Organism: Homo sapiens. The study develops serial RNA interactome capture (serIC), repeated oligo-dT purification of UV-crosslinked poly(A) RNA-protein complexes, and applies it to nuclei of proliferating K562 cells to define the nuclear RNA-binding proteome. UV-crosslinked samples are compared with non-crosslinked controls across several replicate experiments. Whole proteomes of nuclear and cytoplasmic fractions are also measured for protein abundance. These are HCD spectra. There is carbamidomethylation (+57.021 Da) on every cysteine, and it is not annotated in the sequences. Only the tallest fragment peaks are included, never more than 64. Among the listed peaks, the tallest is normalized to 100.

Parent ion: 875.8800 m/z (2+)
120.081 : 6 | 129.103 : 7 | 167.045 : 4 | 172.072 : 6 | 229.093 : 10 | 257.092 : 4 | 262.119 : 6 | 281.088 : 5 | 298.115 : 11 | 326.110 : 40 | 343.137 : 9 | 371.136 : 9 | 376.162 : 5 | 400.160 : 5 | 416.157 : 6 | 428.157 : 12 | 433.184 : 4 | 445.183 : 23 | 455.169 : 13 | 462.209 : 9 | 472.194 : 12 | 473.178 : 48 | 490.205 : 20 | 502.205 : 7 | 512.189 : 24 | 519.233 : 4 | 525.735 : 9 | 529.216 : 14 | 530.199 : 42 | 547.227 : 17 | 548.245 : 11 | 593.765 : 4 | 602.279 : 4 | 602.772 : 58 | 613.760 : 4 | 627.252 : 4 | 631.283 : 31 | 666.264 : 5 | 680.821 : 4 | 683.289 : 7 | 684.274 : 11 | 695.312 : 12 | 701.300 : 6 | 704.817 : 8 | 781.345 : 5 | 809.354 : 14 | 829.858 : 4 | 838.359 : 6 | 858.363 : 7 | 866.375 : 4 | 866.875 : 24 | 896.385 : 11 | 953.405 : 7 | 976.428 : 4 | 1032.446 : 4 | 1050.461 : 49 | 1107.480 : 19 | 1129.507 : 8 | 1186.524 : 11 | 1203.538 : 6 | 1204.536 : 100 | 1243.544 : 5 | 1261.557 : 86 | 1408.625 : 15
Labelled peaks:
120.081 → F immonium
172.072 → b3
229.093 → b4
262.119 → NF internal
326.110 → b5-NH3
343.137 → b5
376.162 → GGNF internal
462.209 → a6
472.194 → b6-H2O
473.178 → b6-NH3
490.205 → b6
519.233 → a7
525.735 → y11++
529.216 → b7-H2O
530.199 → b7-NH3
547.227 → b7
548.245 → y6
593.765 → y13-H2O++
602.772 → y13++
627.252 → b8-NH3
631.283 → y14++
683.289 → b9-H2O
684.274 → b9-NH3
695.312 → y7
701.300 → b9
704.817 → y15++
781.345 → y17-H2O++
809.354 → y8
829.858 → b19-NH3++
838.359 → b19++
866.875 → prec-H2O++
896.385 → y9
953.405 → y10
1032.446 → y11-H2O
1050.461 → y11
1107.480 → y12
1186.524 → y13-H2O
1204.536 → y13
1243.544 → y14-H2O
1261.557 → y14
1408.625 → y15
Ranked matches:
#1 GGGGNFGPGPGSNFRGGSDG [almost certain]
PTMs: none
Theoretical neutral mass: 1749.7455 Da
Precursor error: -0.0 ppm
Explained intensity: 81%
Cleavages seen: 13 of 19
Source protein: Heterogeneous nuclear ribonucleoproteins A2/B1 (HNRNPA2B1, P22626)
Neutral mass: 1749.745 Da